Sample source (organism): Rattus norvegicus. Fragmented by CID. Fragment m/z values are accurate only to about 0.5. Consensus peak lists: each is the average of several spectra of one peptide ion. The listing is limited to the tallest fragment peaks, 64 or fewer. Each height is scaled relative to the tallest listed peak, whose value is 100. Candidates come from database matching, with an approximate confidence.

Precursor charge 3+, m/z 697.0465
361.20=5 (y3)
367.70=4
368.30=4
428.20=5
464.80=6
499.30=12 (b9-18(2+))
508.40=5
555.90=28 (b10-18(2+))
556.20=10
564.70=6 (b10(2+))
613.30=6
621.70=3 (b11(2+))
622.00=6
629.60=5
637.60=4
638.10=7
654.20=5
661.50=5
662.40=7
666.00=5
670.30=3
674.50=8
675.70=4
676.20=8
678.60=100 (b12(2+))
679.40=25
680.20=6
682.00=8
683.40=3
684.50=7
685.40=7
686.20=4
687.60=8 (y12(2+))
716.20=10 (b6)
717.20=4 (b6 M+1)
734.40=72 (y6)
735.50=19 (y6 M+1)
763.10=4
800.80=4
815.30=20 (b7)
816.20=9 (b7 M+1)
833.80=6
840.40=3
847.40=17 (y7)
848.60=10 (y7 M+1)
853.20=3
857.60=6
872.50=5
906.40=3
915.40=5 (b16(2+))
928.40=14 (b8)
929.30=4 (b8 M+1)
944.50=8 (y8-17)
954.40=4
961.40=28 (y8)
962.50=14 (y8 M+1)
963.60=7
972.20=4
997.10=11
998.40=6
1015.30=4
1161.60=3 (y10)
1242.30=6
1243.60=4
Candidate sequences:
  IC[Carbamidomethyl]DVDLVISLNIPFETLK (prob. 99%)
Elemental formula: C95H157N21O29S | Bonds covered: 8 of 17 | Protein: Adenylate kinase 4, mitochondrial (Ak4, Q9WUS0) | Protein positions: 103-120 | Protein's organism: Rattus norvegicus | Stretches of unproven order: I1-L6, S9-L10, P13-E15, L17-K18